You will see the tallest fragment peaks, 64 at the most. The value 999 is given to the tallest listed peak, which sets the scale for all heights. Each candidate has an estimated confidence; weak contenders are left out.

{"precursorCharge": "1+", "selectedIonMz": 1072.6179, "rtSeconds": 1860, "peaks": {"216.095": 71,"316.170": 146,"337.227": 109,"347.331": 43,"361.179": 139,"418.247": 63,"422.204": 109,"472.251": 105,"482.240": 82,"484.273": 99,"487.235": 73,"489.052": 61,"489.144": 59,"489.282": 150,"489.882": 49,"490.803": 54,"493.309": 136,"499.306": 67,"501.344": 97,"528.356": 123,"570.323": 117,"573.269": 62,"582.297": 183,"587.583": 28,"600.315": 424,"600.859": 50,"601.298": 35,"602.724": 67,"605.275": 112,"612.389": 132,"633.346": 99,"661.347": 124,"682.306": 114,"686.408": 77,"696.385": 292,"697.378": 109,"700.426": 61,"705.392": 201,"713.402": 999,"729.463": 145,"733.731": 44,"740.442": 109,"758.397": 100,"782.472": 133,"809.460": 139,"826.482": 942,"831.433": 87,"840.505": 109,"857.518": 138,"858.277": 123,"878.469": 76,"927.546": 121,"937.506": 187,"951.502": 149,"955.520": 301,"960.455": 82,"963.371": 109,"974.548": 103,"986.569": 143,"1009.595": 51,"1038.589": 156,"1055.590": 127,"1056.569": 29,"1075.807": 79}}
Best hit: SQQKQLLEV (confidence 99%)
Modified residues: none | Elemental formula: C46H81N13O16 | Error: +17.0 ppm | Share of listed intensity explained: 51% | Bond coverage: 7 of 8 | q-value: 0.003 | Protein match: Golgin subfamily B member 1 (GOLGB1, Q14789) | Position in protein: 2549-2557 | Organism: Homo sapiens | Order not fixed by the main ion series: S1-Q2
Marked peaks:
* 216.095 = b2
* 316.170 = a3
* 472.251 = b4
* 484.273 = internal QLLE
* 582.297 = b5-H2O
* 600.315 = b5
* 696.385 = b6-NH3
* 697.378 = b6-NH3 M+1
* 713.402 = b6
* 729.463 = y6
* 809.460 = b7-NH3
* 826.482 = b7
* 840.505 = y7-NH3
* 857.518 = y7
* 937.506 = b8-H2O
* 955.520 = b8
* 1055.590 = precursor-NH3

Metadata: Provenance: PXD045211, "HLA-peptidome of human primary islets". The sample comes from Homo sapiens. Experimental condition: material: pancreatic islets; clinical group: non-diabetic donor; treatment: none (untreated); extract: HLA class I-bound peptides (W6/32 immunoprecipitation). Which protease was used? None; the peptides were measured undigested. Measurements were performed with timsTOF SCP as the instrument.